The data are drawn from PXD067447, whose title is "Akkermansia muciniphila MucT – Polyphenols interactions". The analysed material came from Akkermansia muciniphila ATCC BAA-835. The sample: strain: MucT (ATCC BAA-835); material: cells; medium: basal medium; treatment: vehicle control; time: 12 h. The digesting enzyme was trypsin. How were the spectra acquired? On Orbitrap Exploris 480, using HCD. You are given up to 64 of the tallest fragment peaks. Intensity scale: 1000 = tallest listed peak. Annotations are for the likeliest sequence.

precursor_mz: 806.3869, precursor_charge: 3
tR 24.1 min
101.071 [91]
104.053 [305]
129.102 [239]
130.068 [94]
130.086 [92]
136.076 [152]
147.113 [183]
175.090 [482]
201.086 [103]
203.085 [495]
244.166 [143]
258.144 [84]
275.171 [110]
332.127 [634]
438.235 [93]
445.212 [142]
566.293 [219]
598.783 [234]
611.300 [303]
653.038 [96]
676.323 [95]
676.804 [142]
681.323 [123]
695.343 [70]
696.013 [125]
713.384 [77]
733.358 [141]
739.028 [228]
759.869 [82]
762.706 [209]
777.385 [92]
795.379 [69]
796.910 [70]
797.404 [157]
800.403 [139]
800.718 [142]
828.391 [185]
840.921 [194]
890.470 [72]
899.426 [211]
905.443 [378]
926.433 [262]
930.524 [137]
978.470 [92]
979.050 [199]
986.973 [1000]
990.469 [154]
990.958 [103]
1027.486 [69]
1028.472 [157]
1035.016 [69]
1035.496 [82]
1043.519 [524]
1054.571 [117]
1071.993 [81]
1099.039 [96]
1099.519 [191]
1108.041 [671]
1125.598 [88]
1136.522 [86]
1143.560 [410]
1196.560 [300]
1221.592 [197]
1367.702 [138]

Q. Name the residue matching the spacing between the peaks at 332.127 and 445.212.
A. The spacing comes out at 113.085. That corresponds to leucine or isoleucine (L/I), residue mass 113.084.

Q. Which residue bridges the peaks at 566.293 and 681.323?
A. The distance between the peaks is 115.030, which fits the residue mass of aspartate (D), 115.027.

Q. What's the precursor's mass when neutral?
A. Computed: 2416.139 Da. Method: (m/z − 1.00728) × 3.

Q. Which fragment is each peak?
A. 986.97 is y16++, 1108.04 is y18++, 332.13 is b3, 1043.52 is y17++, 203.09 is b2, 175.09 is a2, 1143.56 is y19++, 905.44 is y15++, 104.05 is M immonium, 611.30 is b10++, 1196.56 is y10, 926.43 is b16++, 129.10 is y1-H2O, 598.78 is y10++, 739.03 is y18+++, 566.29 is y4, 899.43 is y7, 762.71 is y19+++, 1221.59 is b10, 840.92 is y14++, 828.39 is y6, 147.11 is y1, 1028.47 is y8, 990.47 is b17++, 136.08 is Y immonium, 445.21 is b4, 800.72 is precursor-NH3+++, 696.01 is y17+++, 681.32 is y5, 275.17 is y2, 201.09 is int AE, 1099.04 is y18-H2O++, 438.24 is y3, 130.09 is y1-NH3, 978.47 is y16-NH3++, 101.07 is Q immonium, 258.14 is y2-NH3, 759.87 is b13++, 1071.99 is b18++, 695.34 is b12++, 795.38 is b14++

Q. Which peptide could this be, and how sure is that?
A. MAELYEARKEPAEAFDQYQK
Assignment confidence: 99%